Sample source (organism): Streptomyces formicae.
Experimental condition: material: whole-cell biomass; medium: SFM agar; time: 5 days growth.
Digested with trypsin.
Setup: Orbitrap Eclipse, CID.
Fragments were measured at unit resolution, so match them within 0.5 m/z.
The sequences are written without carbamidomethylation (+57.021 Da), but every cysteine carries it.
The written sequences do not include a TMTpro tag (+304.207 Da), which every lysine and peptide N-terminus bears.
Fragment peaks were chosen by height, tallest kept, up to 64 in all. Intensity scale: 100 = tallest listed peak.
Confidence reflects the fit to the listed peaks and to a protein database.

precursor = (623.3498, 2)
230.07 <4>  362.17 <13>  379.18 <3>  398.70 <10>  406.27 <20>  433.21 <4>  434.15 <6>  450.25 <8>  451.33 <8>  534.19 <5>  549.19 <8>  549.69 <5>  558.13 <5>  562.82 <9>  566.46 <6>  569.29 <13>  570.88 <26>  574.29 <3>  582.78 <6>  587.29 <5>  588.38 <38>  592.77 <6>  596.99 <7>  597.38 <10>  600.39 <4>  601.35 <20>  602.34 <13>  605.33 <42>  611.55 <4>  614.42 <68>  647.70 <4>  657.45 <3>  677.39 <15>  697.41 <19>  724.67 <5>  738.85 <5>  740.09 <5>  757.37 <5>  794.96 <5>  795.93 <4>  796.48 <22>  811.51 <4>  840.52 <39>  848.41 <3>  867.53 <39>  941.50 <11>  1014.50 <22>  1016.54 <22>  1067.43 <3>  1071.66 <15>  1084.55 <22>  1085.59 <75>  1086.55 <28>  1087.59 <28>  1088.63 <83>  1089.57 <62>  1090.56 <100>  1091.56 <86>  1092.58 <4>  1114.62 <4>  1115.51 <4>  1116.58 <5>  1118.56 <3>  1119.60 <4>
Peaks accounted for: 379.18 y3 | 450.25 y4 | 549.19 y5 | 677.39 y7 | 840.52 y8 | 406.27 b1 | 569.29 b2 | 697.41 b4 | 796.48 b5 | 867.53 b6 | 1014.50 b7 | 1071.66 b8 | 362.17 y3-NH3 | 433.21 y4-NH3 | 614.42 prec-H2O²⁺
Putative peptide: TYGAVAFGR
Probability: 0.99
PTMs: only the fixed ones
Precursor mass error: +1.0 ppm
Bond coverage: 7 of 8
Precursor neutral mass: 1244.685 Da
Stretches of unproven order: G3-A4